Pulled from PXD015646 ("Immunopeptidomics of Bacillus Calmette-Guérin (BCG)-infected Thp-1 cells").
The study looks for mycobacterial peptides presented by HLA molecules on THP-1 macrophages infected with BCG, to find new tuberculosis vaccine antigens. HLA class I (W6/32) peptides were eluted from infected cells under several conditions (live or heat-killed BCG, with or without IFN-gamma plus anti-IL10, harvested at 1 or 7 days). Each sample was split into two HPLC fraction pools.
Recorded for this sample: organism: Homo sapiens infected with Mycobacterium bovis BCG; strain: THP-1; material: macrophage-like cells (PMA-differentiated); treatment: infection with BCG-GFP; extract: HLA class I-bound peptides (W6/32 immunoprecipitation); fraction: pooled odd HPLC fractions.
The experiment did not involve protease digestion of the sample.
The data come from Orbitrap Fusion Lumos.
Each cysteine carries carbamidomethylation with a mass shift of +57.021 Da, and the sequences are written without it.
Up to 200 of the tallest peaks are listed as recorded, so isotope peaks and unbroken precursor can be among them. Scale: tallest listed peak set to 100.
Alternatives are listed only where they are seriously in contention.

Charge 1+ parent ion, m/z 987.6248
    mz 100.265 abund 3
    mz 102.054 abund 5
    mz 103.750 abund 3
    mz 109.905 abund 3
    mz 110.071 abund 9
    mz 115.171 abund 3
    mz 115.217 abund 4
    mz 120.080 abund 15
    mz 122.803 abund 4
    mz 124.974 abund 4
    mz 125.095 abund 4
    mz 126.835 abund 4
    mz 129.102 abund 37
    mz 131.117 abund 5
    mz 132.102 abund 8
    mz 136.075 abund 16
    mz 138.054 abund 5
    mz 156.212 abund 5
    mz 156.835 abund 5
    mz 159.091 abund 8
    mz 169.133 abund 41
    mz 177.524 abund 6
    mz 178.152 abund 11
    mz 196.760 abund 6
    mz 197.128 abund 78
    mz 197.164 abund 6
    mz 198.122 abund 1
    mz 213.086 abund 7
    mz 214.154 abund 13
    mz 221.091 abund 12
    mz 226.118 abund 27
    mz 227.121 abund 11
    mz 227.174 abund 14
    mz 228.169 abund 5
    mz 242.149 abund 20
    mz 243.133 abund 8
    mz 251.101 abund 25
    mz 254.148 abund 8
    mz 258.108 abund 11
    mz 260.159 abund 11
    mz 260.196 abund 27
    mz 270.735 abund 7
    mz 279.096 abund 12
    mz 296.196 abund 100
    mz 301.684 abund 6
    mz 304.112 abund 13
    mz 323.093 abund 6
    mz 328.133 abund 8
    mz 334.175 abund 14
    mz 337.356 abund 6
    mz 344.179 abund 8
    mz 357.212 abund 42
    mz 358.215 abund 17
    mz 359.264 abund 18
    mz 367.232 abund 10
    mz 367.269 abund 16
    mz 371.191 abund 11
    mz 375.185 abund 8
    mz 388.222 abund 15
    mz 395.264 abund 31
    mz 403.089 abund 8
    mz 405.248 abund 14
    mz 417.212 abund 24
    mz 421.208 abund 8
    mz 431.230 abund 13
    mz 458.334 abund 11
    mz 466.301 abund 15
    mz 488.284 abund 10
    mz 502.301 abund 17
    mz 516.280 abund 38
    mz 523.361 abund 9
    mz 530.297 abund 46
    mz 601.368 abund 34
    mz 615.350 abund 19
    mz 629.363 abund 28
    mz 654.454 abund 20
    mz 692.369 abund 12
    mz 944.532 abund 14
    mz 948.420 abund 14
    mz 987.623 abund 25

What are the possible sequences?
YGLPVVVKL
Confidence: 99%

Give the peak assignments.
y(1) at 132.102, y(2) at 260.196, y(3) at 359.264, y(4) at 458.334, y(6) at 654.454, b(2) at 221.091, b(3) at 334.175, b(4) at 431.230, b(5) at 530.297, b(6) at 629.363, a(5) at 502.301, a(6) at 601.368, precursor at 987.623, immonium Y at 136.075